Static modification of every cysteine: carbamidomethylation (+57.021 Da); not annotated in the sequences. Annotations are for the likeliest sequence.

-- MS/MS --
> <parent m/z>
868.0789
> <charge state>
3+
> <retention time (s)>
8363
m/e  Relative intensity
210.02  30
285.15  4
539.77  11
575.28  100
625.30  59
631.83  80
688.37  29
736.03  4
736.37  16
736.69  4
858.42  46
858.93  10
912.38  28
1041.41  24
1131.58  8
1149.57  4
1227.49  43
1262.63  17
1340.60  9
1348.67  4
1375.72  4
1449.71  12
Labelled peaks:
* 625.30 = y5
* 912.38 = y8 +GDD
* 1041.41 = y9 +E
* 1227.49 = y10 +W
* 1340.60 = y11 +I
* 539.77 = b9^2
* 1149.57 = b10 +A
* 575.28 = b10^2
* 1262.63 = b11 +I
* 631.83 = b11^2
* 1375.72 = b12 +I
* 688.37 = b12^2
Call: HLEERGDQLAIIWEGDDPSEHR
ID confidence: 90%
Chemical formula: C111H168N34O39
Calculated mass: 2601.2208 Da
Explained intensity: 75%
Bonds covered: 7 of 21
Neutral mass: 2601.215 Da

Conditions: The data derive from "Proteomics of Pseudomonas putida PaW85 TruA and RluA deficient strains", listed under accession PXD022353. The sample comes from Pseudomonas putida KT2440. Conditions of this sample: strain: PaW85 (KT2440 isogenic); material: whole cells; genotype: rluA deletion; medium: M9 glucose + casamino acids; time: mid-log phase. Proteolysis: trypsin. Note that the instrument was LTQ Orbitrap XL.